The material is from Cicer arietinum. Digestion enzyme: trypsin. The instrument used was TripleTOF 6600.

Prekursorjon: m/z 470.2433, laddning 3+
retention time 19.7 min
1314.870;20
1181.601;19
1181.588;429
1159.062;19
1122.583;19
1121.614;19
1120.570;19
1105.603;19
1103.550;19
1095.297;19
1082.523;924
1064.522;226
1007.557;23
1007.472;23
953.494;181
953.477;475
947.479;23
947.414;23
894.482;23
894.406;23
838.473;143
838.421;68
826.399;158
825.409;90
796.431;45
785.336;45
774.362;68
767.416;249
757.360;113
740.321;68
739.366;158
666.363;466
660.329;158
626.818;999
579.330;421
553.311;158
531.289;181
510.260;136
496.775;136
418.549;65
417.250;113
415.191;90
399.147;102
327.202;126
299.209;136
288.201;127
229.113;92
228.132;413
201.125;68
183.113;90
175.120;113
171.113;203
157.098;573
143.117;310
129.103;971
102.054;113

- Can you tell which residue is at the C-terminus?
  R, that is, arginine.

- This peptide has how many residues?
  14 residues long.

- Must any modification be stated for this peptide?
  The answer is no.

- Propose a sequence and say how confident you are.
  GVAVEDATSPHGIR (prob. 0.99)

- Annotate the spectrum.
  102.054: immonium E, 129.103: a2, 143.117: internal VA-CO, 157.098: b2, 171.113: internal VA, 175.120: y1, 228.132: b3, 288.201: y2, 299.209: a4, 327.202: b4, 579.330: y5, 626.818: y12(2+), 666.363: y6, 767.416: y7, 953.477: y9, 1064.522: b11, 1082.523: y10, 1181.588: y11

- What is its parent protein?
  Lipoxygenase (LOC101491624, A0A1S2YV39), residues 618 to 631.